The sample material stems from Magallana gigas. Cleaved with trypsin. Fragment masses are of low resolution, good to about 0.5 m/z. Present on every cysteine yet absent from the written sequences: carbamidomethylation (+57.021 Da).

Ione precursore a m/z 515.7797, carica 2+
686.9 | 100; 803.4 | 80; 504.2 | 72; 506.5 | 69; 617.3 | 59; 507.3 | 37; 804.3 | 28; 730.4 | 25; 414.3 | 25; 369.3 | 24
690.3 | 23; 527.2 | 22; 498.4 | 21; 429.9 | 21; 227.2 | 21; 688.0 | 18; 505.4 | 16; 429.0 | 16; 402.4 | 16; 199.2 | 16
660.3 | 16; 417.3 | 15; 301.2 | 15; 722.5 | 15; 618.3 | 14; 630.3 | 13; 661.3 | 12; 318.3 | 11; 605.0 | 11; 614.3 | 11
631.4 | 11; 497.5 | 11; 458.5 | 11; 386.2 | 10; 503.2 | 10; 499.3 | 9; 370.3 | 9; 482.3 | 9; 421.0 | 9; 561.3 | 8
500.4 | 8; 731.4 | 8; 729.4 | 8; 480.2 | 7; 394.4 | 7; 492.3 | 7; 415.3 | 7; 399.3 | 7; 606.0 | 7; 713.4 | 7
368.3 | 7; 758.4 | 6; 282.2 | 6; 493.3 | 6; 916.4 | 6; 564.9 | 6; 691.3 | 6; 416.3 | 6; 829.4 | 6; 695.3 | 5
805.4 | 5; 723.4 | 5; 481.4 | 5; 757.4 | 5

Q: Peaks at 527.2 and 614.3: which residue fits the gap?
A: The distance between the peaks is 87.1, which fits the residue mass of serine (S), 87.0.

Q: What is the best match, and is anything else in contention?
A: GDQILSVNGK
Confidence: confident

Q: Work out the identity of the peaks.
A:
301.2 → b3
318.3 → y3
386.2 → a4
399.3 → y4-H2O
414.3 → b4
415.3 → b4 M+1
417.3 → y4
429.9 → y8++
504.2 → y5
506.5 → prec-H2O++
527.2 → b5
614.3 → b6
617.3 → y6
618.3 → y6 M+1
695.3 → b7-H2O
730.4 → y7
731.4 → y7 M+1